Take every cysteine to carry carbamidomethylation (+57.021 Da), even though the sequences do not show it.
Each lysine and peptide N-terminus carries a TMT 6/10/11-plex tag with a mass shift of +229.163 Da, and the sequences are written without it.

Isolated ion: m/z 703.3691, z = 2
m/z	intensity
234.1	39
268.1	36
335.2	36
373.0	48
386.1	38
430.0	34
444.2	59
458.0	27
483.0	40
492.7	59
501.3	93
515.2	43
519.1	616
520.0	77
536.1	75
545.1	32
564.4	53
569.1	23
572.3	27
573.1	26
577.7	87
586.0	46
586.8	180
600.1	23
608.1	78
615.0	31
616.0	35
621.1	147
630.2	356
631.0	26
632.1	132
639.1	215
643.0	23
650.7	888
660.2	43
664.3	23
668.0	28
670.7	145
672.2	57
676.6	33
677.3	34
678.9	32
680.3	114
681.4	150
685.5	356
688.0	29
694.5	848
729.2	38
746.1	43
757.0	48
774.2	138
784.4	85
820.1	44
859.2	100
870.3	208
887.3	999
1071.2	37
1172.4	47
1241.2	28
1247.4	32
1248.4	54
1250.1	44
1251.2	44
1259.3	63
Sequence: REQMLPSTSQ 0.99
Mods: only the fixed ones
Formula: C55[13C]4H101N16[15N]O20S
Calculated monoisotopic mass: 1404.7234 Da
Share of listed intensity explained: 49%
Bond coverage: 6 of 9
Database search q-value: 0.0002
Protein match: Acylglycerol kinase, mitochondrial (Agk, Q9ESW4)
Residues: 412-421
Taxon: Mus musculus
Order taken from the database: Q3-M4, P6-T8
Marked peaks:
- b1, 386.1
- b2, 515.2
- y5, 519.1
- y5 iso1, 520.0
- b8-H2O²⁺, 577.7
- b8²⁺, 586.8
- b9²⁺, 630.2
- y6, 632.1
- precursor-H2O²⁺, 694.5
- b4, 774.2
- b5-NH3, 870.3
- b5, 887.3
- b8, 1172.4

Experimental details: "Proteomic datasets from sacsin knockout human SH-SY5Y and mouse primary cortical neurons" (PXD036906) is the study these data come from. Origin (species): Mus musculus. The sample was digested using trypsin. Fragmented by CID. Fragment tolerance: 0.5 m/z.